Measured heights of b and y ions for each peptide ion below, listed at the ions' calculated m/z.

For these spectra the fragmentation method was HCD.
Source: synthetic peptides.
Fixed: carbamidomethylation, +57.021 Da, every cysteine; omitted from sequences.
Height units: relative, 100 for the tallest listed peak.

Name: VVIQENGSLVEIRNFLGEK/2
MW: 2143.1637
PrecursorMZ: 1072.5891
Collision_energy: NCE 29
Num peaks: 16
147.113 14 y1+
199.144 35 b2+
333.177 32 y3+
446.261 12 y4+
569.329 11 b5+
788.428 22 y14++
863.473 25 y7+
916.979 52 y16++
973.521 100 y17++
976.557 26 y8+
1105.600 26 y9+
1204.668 18 y10+
1317.753 18 y11+
1404.785 13 y12+
1461.806 13 y13+
1575.849 20 y14+

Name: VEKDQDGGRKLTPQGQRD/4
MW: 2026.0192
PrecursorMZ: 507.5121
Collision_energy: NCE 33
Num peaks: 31
134.045 26 y1+
229.118 17 b2+
290.146 1 y2+
350.672 49 y6++
401.196 3 y7++
418.204 4 y3+
438.241 23 y12+++
443.237 4 b12+++
472.240 6 b4+
475.226 55 y4+
475.588 3 b13+++
518.274 4 b14+++
519.269 6 y14+++
537.281 2 b15+++
557.286 7 b10++
557.612 19 y15+++
579.967 2 b16+++
599.836 2 y10++
600.310 100 y16+++
603.284 21 y5+
613.828 3 b11++
628.347 2 y11++
643.324 46 y17+++
656.858 19 y12++
664.352 11 b12++
700.337 32 y6+
714.371 10 y13++
715.326 6 b6+
778.400 10 y14++
801.385 4 y7+
835.914 23 y15++

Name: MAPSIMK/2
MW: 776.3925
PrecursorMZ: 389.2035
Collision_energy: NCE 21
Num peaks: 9
147.113 2 y1+
203.085 35 b2+
278.153 3 y2+
288.165 58 y5++
323.683 1 y6++
391.237 2 y3+
478.269 4 y4+
575.322 100 y5+
646.359 22 y6+

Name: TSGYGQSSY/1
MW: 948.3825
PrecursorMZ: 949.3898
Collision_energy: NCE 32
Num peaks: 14
182.081 68 y1+
189.087 46 b2+
246.108 85 b3+
269.113 71 y2+
356.145 60 y3+
409.172 57 b4+
466.193 100 b5+
484.204 25 y4+
594.252 39 b6+
681.284 19 b7+
704.289 14 y6+
761.310 11 y7+
768.316 7 b8+
848.342 4 y8+

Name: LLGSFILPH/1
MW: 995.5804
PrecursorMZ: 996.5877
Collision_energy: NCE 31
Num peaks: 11
156.077 50 y1+
227.175 6 b2+
253.130 100 y2+
284.197 5 b3+
366.214 17 y3+
371.229 6 b4+
479.298 4 y4+
518.297 56 b5+
631.381 33 b6+
744.465 8 b7+
770.420 4 y7+

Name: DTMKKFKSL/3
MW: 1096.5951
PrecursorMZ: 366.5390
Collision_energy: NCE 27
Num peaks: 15
132.102 15 y1+
217.082 21 b2+
219.134 17 y2+
247.652 3 y4++
311.700 4 y5++
347.229 12 y3+
375.747 19 y6++
440.241 34 b7++
441.267 100 y7++
483.758 34 b8++
491.791 64 y8++
494.297 25 y4+
622.392 35 y5+
750.487 20 y6+
881.528 2 y7+

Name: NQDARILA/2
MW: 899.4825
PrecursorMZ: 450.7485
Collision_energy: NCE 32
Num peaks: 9
203.139 14 y2+
243.109 15 b2+
293.141 7 b5++
472.324 11 y4+
543.361 65 y5+
585.274 17 b5+
658.388 100 y6+
698.358 11 b6+
786.447 8 y7+

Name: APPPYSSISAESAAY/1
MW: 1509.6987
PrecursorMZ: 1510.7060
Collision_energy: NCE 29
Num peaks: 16
169.097 12 b2+
266.150 10 b3+
526.266 10 b5+
611.267 5 y6+
613.298 10 b6+
700.330 12 b7+
813.414 37 b8+
900.446 20 b9+
971.483 22 b10+
1100.526 34 b11+
1187.558 25 b12+
1245.563 3 y12+
1258.595 31 b13+
1329.632 33 b14+
1342.616 100 y13+
1439.669 37 y14+

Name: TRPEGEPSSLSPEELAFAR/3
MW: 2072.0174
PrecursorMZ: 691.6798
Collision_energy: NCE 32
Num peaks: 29
175.119 7 y1+
246.156 4 y2+
258.156 5 b2+
335.661 2 b6++
384.188 4 b7++
393.224 9 y3+
427.704 3 b8++
464.262 18 y4+
466.745 42 y8++
471.220 4 b9++
484.251 5 b4+
510.261 9 y9++
527.762 4 b10++
541.273 2 b5+
571.278 8 b11++
577.346 18 y5+
670.315 46 b6+
706.388 26 y6+
835.431 21 y7+
854.400 9 b8+
914.442 4 b17++
932.484 100 y8+
941.432 26 b9+
1019.516 35 y9+
1054.516 13 b10+
1132.600 3 y10+
1141.548 21 b11+
1219.632 2 y11+
1306.664 1 y12+

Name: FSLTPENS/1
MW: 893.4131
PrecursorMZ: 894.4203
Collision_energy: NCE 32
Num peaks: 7
220.093 16 y2+
235.108 9 b2+
348.192 3 b3+
349.135 6 y3+
446.188 100 y4+
449.239 9 b4+
547.236 10 y5+

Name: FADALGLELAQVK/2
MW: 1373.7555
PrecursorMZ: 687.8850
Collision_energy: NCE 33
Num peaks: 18
147.113 7 y1+
219.113 28 b2+
246.181 9 y2+
334.140 75 b3+
374.240 12 y3+
405.177 28 b4+
445.277 19 y4+
518.261 6 b5+
558.361 17 y5+
575.282 2 b6+
687.404 24 y6+
800.488 15 y7+
817.409 1 b8+
857.509 100 y8+
970.593 32 y9+
1041.630 11 y10+
1156.657 22 y11+
1227.694 4 y12+